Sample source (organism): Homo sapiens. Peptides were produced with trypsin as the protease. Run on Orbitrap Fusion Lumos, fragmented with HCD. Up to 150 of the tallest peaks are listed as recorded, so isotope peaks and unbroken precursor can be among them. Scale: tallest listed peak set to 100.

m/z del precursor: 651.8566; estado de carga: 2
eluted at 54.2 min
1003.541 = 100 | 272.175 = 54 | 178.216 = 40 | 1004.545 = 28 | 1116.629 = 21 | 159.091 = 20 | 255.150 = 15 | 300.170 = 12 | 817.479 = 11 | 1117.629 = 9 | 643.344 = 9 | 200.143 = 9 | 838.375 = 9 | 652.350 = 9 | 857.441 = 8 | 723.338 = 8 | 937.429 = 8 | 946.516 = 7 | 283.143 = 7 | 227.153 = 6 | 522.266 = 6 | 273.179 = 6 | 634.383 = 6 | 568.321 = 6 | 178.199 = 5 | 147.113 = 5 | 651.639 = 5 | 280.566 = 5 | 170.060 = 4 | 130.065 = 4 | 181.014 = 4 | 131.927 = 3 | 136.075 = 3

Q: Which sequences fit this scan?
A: WLGESEK(gg)LVK
Confidence: 0.98

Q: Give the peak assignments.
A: 147.11 y1; 159.09 imm. W; 272.18 a2; 273.18 a2 iso1; 300.17 b2; 643.34 precursor-NH3 2+; 817.48 y6; 946.52 y7; 1003.54 y8; 1004.55 y8 iso1; 1116.63 y9; 1117.63 y9 iso1

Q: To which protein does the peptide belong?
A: Vacuolar protein sorting-associated protein 4A (VPS4A, Q9UN37), residues 201 to 210 (shared; other genes: 1).

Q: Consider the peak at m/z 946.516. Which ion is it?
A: The annotation at m/z 946.516 is y7, which stands for the last 7 residues (ESEKLVK), charge 1+.

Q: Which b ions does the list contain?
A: b2.